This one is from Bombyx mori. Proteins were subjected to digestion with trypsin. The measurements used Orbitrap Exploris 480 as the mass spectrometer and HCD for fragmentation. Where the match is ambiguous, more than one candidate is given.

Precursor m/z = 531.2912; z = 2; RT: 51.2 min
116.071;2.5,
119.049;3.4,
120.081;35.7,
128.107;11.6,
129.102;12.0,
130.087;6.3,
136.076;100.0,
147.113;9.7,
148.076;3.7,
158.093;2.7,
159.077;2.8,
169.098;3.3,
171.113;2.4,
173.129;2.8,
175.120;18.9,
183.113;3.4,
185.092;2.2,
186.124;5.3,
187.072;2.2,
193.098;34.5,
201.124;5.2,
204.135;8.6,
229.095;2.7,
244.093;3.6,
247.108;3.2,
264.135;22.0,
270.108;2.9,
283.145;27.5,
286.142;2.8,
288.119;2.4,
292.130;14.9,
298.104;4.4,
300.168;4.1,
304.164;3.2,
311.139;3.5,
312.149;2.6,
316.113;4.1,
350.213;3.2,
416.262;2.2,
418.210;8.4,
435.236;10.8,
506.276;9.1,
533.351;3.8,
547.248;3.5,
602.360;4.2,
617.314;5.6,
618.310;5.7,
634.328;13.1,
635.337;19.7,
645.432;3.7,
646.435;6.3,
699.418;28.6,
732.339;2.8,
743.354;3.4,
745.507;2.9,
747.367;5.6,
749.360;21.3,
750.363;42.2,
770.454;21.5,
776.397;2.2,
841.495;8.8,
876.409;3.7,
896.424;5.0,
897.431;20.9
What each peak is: 136.076 = immonium Y | 158.093 = y1-NH3+ | 169.098 = internal AP | 171.113 = internal VA | 175.120 = y1+ | 185.092 = internal PS | 193.098 = a1+ | 264.135 = a2+ | 292.130 = b2+ | 300.168 = y3-NH3+ | 350.213 = y7++ | 416.262 = y4+ | 547.248 = b5+ | 602.360 = y6+ | 699.418 = y7+ | 770.454 = y8+ | 841.495 = y9+
ID: (cam)-YAAPSVVAAR [0.85]
Modifications: carbamidomethylation on the N-terminus; Bonds covered: 7 of 9; Measured neutral mass: 1060.568 Da; Order taken from the database: V7-A9